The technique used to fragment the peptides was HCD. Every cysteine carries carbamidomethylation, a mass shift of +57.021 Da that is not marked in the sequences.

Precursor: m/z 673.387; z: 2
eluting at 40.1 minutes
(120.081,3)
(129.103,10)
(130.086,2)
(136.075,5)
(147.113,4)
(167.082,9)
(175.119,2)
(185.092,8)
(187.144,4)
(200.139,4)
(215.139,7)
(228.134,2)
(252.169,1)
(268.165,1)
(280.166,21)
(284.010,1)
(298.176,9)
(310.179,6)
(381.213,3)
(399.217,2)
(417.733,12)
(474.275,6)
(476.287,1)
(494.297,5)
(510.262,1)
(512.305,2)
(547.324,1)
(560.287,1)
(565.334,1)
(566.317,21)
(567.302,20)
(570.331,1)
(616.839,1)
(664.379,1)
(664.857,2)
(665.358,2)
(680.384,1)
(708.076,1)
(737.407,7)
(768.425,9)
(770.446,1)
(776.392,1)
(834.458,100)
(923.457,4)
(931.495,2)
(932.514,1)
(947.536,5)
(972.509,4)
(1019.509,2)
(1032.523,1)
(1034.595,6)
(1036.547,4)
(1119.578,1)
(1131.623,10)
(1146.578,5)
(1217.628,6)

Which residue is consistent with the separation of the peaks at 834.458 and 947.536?
The gap equals 113.078 and corresponds to leucine or isoleucine (L/I), which has a residue mass of 113.084.

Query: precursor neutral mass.
It is 1344.759 Da, since (m/z − 1.00728) × 2 gives that value.

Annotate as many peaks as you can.
167.082: int. PS-H2O; 175.119: y1; 185.092: int. PS; 187.144: a2; 215.139: b2; 268.165: int. LPG; 280.166: int. PSL-H2O; 298.176: int. PSL; 381.213: b4-H2O; 399.217: b4; 417.733: y8++; 474.275: y9++; 494.297: b5-H2O; 512.305: b5; 565.334: int. PSLPGL; 566.317: y11++; 567.302: y5; 616.839: y12++; 664.379: precursor-H2O++; 680.384: y6; 737.407: y7; 834.458: y8; 947.536: y9; 1034.595: b11; 1131.623: y11

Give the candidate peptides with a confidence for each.
- LTPSLPGLPASHR	99%